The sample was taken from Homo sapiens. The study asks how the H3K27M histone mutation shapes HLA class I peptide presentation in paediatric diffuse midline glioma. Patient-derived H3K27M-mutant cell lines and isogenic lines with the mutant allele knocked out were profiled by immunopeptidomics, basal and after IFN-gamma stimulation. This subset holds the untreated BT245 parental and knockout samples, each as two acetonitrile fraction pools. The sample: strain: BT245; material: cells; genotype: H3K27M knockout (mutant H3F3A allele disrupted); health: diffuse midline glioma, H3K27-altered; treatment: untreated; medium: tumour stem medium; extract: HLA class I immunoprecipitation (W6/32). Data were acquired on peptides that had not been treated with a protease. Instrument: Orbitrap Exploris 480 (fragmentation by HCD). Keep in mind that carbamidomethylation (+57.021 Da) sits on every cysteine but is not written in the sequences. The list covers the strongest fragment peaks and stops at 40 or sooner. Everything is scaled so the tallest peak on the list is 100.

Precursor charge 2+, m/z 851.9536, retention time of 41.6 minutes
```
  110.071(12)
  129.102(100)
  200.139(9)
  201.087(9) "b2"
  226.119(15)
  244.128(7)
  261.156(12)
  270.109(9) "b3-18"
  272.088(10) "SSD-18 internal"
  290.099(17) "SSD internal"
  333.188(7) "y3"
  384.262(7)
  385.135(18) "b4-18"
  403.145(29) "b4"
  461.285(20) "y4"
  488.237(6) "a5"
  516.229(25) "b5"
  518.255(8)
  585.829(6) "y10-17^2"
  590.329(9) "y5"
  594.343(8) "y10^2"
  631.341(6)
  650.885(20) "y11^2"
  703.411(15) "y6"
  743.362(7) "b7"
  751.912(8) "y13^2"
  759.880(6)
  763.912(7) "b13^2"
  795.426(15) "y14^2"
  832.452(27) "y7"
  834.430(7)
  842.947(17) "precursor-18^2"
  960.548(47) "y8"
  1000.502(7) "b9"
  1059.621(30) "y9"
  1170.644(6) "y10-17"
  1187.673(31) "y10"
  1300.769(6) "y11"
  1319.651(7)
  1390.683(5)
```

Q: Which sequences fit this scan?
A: (+42.01)-ASSDIQVKELEKRAS (99%)

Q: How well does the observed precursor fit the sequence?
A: Against the calculated m/z of 851.9521, the error is +1.7 ppm.

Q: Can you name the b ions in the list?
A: b2, b4, b5, b7, b9 and b13.

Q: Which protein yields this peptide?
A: Stathmin (STMN1, P16949), residues 2 to 16.